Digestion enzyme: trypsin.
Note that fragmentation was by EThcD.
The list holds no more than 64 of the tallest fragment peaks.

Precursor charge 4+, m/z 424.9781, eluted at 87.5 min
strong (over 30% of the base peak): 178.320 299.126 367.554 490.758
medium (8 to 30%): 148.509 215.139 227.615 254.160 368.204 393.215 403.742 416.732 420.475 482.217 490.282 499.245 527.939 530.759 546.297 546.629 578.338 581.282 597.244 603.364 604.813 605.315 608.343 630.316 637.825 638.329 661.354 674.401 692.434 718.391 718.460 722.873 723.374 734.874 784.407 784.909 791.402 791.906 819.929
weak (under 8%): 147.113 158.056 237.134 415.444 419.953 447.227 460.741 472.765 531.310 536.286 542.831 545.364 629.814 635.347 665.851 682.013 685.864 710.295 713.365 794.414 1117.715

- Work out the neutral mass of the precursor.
  1695.883 Da [(m/z − 1.00728) × 4].

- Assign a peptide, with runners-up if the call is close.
    VHNMDPLRDLLM(+15.99)VK: firm

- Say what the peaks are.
  y1 +K at 147.11, y3 +M(+15.99)V at 393.22, y9^3+ at 367.55, y10^2+ +D at 608.34, z4 at 490.28, z5 +L at 603.36, z6 +D at 718.39, z11^2+ at 665.85, z12^2+ +N at 722.87, z13^2+ +H at 791.40, z13^3+ at 527.94, b2 +VH at 237.13, b4 +NM at 482.22, b5 +D at 597.24, b5^2+ at 299.13, c2 +VH at 254.16, c3 +N at 368.20, c4 +M at 499.25, c8^2+ at 490.76, c10^2+ +DL at 604.81, c11^2+ +L at 661.35, c12^2+ +M(+15.99) at 734.87, c13^2+ +V at 784.41, prec-H2O^4+ at 420.48, z12^2+ iso1 at 723.37, c13^2+ iso1 at 784.91, z13^2+ iso1 at 791.91

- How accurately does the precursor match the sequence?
  Referenced to the computed m/z of 424.9773, the error is +1.9 ppm.

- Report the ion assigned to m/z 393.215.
  Assignment for m/z 393.215: y3, i.e. the last 3 residues (MVK), charge 1+.